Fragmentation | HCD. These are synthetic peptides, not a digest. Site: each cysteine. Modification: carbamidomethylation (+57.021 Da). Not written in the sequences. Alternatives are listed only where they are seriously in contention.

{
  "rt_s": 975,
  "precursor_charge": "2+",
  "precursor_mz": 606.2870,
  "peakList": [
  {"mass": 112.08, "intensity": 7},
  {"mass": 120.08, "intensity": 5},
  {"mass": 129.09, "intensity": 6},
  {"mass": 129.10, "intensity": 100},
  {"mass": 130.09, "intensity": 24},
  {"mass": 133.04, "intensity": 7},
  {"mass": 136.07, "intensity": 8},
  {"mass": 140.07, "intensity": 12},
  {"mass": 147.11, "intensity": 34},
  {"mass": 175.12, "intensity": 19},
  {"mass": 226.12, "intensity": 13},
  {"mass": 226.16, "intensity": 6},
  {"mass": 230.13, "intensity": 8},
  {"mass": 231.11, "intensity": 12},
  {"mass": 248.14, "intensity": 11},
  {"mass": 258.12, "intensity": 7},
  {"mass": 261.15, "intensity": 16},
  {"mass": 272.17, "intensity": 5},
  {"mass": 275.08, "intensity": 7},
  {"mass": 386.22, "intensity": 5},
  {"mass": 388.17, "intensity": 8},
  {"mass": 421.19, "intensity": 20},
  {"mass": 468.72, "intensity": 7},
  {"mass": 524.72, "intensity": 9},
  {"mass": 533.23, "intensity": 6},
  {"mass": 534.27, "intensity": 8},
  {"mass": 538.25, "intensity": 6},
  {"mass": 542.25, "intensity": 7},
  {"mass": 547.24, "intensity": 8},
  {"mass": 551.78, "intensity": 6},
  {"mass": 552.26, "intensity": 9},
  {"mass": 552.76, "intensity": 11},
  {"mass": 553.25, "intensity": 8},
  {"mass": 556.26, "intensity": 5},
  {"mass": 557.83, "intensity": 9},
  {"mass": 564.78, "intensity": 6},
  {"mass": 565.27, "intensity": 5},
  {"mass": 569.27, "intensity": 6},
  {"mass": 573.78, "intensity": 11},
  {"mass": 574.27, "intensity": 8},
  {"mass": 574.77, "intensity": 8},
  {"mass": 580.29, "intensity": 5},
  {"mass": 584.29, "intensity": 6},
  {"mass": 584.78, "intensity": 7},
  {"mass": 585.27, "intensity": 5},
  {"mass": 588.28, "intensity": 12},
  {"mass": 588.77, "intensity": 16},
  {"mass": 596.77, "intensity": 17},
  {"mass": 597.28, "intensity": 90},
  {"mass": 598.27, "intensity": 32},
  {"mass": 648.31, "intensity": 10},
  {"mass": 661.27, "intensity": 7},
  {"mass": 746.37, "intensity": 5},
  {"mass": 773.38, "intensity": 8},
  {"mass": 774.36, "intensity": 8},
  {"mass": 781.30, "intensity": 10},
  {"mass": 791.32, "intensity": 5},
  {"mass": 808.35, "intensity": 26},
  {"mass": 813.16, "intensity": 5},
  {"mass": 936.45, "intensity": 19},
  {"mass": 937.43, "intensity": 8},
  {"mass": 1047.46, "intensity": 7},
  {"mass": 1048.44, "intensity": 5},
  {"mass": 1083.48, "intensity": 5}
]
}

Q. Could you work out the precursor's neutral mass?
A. Applying (m/z − 1.00728) × 2 yields 1210.559 Da.

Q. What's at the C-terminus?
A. Residue: lysine (K).

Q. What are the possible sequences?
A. QFKCNICNK, probability 0.99

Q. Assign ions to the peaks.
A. 120.08 immonium F, 129.10 y1-H2O, 130.09 y1-NH3, 133.04 immonium C(cam), 147.11 y1, 248.14 a2, 258.12 b2-H2O, 261.15 y2, 275.08 int(CN), 386.22 b3-H2O, 388.17 int(CNI), 421.19 y3, 468.72 y7++, 524.72 b8-NH3++, 533.23 b8++, 534.27 y4, 542.25 y8++, 547.24 b4-NH3, 597.28 p-H2O++, 648.31 y5, 661.27 b5-NH3, 773.38 b6-H2O, 774.36 b6-NH3, 791.32 y6-NH3, 808.35 y6, 936.45 y7, 1047.46 b8-H2O, 1048.44 b8-NH3